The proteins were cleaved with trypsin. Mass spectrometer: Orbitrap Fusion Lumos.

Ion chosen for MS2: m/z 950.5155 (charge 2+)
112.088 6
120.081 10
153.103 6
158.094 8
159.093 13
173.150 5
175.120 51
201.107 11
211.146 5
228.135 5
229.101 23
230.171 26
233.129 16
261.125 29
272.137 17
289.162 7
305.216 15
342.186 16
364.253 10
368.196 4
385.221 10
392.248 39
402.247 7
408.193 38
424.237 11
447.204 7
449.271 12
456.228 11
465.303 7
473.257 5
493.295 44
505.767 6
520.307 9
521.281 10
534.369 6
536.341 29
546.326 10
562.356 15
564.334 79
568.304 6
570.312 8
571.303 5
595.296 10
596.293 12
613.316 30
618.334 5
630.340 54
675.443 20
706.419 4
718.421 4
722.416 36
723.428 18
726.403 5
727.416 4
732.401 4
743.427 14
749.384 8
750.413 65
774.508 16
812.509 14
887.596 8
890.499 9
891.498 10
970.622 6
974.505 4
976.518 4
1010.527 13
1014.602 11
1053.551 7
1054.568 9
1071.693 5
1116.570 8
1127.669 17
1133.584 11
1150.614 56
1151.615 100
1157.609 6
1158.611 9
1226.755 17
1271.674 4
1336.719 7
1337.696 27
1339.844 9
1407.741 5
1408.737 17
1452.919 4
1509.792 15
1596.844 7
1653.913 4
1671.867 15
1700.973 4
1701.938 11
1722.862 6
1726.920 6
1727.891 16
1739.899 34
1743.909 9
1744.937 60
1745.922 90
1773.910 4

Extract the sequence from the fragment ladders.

The precursor, m/z 950.5155 with charge state 2+, has neutral mass 1899.016 Da.

Here is the y series, read from the C-terminus and starting from water plus a proton (19.018):
y1 175.120: +156.102 = R
y2 289.162: +114.042 = N
y3 402.247: +113.085 = L/I
y5 630.340: +228.093 = possibly D + L/I, or E + V, or M + P, or N + N (order not shown)
y6 743.427: +113.087 = L/I
y7 890.499: +147.072 = F
y8 1053.551: +163.052 = Y
y9 1150.614: +97.063 = P
y11 1407.741: +257.127 = possibly A + W (order not shown)
Remainder from the last y ion to MH+: 492.28 = possibly G + M, or S + T, after taking off the terminal +304.21 (order not shown)

b series read N-terminus first; origin at a proton (1.007):
b1 392.248: +391.241 = S with the terminal +304.21
b2 493.295: +101.047 = T
b3 564.334: +71.039 = A
b4 750.413: +186.079 = W
b6 1010.527: +260.114 = possibly L/I + M(+15.99), or P + Y (order not shown)
b7 1157.609: +147.082 = F

Result: (+304.21)-STAWPYFL[228.093]LNR, incomplete where a mass is shown. Mass does not tell L from I, so L stands for either.

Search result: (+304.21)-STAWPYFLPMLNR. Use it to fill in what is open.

PM weighs 228.093, for the gap of 228.093.
Whole peptide: calculated 1899.004 Da, measured 1899.016.

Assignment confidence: firm, 99%
Ion assignments: 564.334: b3, 750.413: b4, 1150.614: y9, 630.340: y5, 175.120: y1, 493.295: b2, 392.248: b1, 408.193: internal PYF, 722.416: a4, 613.316: y5-NH3, 536.341: a3, 272.137: y2-NH3, 342.186: internal LPM, 305.216: whole tag, 743.427: y6, 159.093: immonium W, 1010.527: b6, 456.228: internal TAWP, 1133.584: y9-NH3, 120.081: immonium F, 364.253: a1, 521.281: internal PYFL, 385.221: y3-NH3, 891.498: y7 iso1, 546.326: b3-H2O, 890.499: y7, 158.094: y1-NH3, 465.303: a2, 1053.551: y8, 447.204: internal WPY, 402.247: y3, 289.162: y2, 1157.609: b7, 112.088: immonium R-NH3, 726.403: y6-NH3, 618.334: internal PYFLP, 1407.741: y11, 732.401: b4-H2O